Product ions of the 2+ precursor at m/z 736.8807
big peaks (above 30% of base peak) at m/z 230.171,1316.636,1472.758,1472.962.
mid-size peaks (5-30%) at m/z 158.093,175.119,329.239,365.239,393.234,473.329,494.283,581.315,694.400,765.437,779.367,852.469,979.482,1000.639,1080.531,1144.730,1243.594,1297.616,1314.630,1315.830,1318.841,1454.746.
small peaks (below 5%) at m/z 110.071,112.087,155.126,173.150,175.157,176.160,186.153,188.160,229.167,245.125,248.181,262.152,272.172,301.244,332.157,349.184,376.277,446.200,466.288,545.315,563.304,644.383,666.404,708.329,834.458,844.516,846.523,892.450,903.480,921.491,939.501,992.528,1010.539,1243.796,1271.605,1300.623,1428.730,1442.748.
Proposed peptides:
* [TMT6plex]-YTSLASSANSSR - high
Calculated mass: 1471.7470 Da
Error: -0.1 ppm
Explained intensity: 54%
Bonds covered: 11 of 11
Protein: Testis development-related protein (TDRP, Q86YL5)
Residues: 146-157
Species: Homo sapiens
Residues the ladder does not order: none
Peak annotations: 112.087: Imm-R-NH3, 158.093: y1-NH3, 175.119: y1, 230.171: whole tag, 245.125: y2-NH3, 262.152: y2, 332.157: y3-NH3, 349.184: y3, 365.239: a1, 393.234: b1, 446.200: y4-NH3, 466.288: a2, 494.283: b2, 563.304: b3-H2O, 581.315: b3, 666.404: a4, 694.400: b4, 708.329: y7, 765.437: b5, 779.367: y8, 834.458: b6-H2O, 852.469: b6, 892.450: y9, 921.491: b7-H2O, 939.501: b7, 979.482: y10, 992.528: b8-H2O, 1010.539: b8, 1080.531: y11, 1472.758: parent

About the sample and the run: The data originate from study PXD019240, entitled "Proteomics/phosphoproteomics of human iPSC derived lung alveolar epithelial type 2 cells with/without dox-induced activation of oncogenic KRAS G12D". The biological material was derived from Homo sapiens. Sample details: strain: iPSC line with NKX2-1 GFP and SFTPC tdTomato reporters; material: iPSC-derived alveolar epithelial type 2 cells; genotype: doxycycline-inducible KRAS G12D in AAVS1; extract: whole proteome; tmt mix: doxycycline vs vehicle. enzyme=trypsin. Instrument: Q Exactive HF-X. Processing: isotope clusters collapsed and converted to charge 1; other peaks left as measured.